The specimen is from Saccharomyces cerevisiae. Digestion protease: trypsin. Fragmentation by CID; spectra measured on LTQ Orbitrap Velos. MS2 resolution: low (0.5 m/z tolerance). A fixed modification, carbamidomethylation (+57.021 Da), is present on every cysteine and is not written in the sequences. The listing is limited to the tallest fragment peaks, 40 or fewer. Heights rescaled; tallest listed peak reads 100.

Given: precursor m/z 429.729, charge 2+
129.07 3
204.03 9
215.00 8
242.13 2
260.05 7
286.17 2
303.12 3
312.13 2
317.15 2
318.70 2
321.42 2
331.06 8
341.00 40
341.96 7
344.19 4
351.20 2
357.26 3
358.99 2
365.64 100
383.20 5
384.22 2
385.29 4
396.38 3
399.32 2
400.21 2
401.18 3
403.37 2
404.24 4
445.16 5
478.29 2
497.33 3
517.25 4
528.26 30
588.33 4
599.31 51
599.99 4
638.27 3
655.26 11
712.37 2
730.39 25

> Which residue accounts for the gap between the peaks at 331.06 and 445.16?
The gap amounts to 114.10; the matching residue is asparagine (N) at residue mass 114.04.

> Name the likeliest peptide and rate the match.
GAMANPLGK
Probability correct: 99%

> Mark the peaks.
y2 at 204.03, y3 at 317.15, y5 at 528.26, y6 at 599.31, y7 at 730.39, y7 2+ at 365.64, y8 2+ at 401.18, b3 at 260.05, b4 at 331.06, b5 at 445.16, b7 at 655.26, b3-H2O at 242.13, b7-NH3 at 638.27, a4 at 303.12